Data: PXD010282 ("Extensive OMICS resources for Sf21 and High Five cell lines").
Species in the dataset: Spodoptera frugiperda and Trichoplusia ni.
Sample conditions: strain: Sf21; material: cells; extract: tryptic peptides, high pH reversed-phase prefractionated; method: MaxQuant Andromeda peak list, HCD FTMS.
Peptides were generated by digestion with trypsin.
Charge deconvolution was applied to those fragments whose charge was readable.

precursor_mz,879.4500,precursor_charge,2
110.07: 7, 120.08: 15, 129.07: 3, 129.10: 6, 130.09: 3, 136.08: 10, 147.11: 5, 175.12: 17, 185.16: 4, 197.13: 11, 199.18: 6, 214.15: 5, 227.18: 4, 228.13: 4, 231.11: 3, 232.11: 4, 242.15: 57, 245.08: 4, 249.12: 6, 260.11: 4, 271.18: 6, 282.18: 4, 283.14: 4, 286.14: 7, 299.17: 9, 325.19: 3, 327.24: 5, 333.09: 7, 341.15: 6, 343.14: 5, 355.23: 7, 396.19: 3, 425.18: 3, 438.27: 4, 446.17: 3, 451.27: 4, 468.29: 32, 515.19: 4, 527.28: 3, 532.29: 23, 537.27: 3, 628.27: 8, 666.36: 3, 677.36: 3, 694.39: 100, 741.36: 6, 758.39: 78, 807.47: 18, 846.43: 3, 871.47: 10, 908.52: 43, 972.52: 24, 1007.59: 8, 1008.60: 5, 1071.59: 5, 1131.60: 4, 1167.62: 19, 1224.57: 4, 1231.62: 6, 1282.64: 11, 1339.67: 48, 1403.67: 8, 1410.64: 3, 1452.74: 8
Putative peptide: GAIIGDC[+57.0215]VTIPEPLM[+15.9949]R
ID confidence: almost certain, 99%
PTMs: carbamidomethylation on C7 and oxidation on M15 | Formula: C75H128N20O24S2 | Precursor error: +0.2 ppm | Share of listed intensity explained: 75% | Cleavages seen: 10 of 15 | Observed mass: 1756.885 Da | Order not fixed by the main ion series: G1-A2, G5-D6, P11-E12, P13-M15
What each peak is:
ion	m/z
y1	175.12
y4	532.29
y6	758.39
y7	871.47
y8	972.52
y9	1071.59
y10	1231.62
y12	1403.67
b2	129.07
b3	242.15
b4	355.23
b6	527.28
y4-CH4SO	468.29
y6-CH4SO	694.39
y6-NH3	741.36
y7-CH4SO	807.47
y8-CH4SO	908.52
y9-CH4SO	1007.59
y10-CH4SO	1167.62
y11-CH4SO	1282.64
y12-CH4SO	1339.67
y13-CH4SO	1452.74
a3	214.15
a4	327.24
int IGD	286.14
int GDC[+57.0215]	333.09
int IGDC[+57.0215]	446.17